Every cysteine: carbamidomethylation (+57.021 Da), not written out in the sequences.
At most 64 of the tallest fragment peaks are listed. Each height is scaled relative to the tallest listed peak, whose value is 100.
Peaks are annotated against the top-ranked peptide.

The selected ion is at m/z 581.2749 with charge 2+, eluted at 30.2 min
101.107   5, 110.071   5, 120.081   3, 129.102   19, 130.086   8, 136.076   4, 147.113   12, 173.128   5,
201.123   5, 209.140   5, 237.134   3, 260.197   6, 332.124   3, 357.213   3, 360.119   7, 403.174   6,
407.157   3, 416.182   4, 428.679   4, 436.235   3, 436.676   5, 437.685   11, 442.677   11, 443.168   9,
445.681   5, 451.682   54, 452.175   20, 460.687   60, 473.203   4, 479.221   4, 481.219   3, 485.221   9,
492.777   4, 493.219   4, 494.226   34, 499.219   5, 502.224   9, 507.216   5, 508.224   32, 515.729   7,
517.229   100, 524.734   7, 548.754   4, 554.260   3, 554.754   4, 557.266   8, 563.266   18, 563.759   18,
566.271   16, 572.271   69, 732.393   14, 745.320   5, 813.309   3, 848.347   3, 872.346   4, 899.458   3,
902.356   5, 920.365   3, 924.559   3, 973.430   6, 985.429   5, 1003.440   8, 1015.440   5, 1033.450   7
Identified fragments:
m/z 147.113: y1
m/z 260.197: y2
m/z 848.347: y7
m/z 481.219: y8^2
m/z 524.734: y9^2
m/z 201.123: b2
m/z 902.356: b8
m/z 1015.440: b9
m/z 129.102: y1-H2O
m/z 130.086: y1-NH3
m/z 357.213: y3-NH3
m/z 515.729: y9-H2O^2
m/z 173.128: a2
m/z 572.271: precursor-H2O^2
m/z 101.107: K immonium
m/z 136.076: Y immonium
Candidate: LSISGEYNLK with a calcium ion in place of two protons (+37.947 Da) (unlocalised) - toss-up
Neutral mass: 1160.535 Da

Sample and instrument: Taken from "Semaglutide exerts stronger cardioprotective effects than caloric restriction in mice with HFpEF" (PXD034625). The sample was taken from Mus musculus. Conditions of this sample: material: blood plasma. For digestion, trypsin was used. Fragmentation by HCD.